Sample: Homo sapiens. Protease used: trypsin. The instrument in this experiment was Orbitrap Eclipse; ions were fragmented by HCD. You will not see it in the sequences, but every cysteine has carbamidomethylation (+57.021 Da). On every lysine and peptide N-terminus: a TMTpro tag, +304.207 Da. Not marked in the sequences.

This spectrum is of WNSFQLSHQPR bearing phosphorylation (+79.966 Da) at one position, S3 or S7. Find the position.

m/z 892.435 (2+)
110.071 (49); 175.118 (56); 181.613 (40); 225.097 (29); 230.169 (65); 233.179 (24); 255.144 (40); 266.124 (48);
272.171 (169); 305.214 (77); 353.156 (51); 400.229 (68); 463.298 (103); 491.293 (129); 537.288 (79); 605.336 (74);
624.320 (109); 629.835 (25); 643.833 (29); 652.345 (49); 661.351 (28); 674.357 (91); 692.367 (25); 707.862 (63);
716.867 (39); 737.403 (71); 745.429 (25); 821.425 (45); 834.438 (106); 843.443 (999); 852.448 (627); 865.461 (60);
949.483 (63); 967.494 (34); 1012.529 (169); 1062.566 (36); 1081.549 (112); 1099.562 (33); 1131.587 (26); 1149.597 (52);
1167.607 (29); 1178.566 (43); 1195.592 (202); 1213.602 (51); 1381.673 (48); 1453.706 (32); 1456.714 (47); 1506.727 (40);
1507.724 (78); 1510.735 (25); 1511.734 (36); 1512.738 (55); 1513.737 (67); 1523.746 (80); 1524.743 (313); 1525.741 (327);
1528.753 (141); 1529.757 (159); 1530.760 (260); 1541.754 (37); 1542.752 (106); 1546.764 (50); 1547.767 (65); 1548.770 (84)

y(5) at 624.320, y(6) at 737.403 and y(8) at 1012.529: consistent with S3, not with S7. S3 is the site: WNS[+79.9663]FQLSHQPR.

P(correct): 0.99
Annotation: 110.071 (Imm-H); 175.118 (y(1)); 225.097 (internal SH); 255.144 (y(2)-NH3); 266.124 (internal HQ); 272.171 (y(2)); 305.214 (whole tag); 353.156 (internal SHQ); 400.229 (y(3)); 463.298 (a(1)); 491.293 (b(1)); 537.288 (y(4)); 605.336 (b(2)); 624.320 (y(5)); 643.833 (b(8)-H3PO4^2); 674.357 (b(3)-H3PO4); 707.862 (b(9)-H3PO4^2); 737.403 (y(6)); 821.425 (b(4)-H3PO4); 843.443 (prec-H3PO4^2); 865.461 (y(7)); 949.483 (b(5)-H3PO4); 1012.529 (y(8)); 1062.566 (b(6)-H3PO4); 1081.549 (y(9)-H3PO4); 1149.597 (b(7)-H3PO4); 1195.592 (y(10)-H3PO4)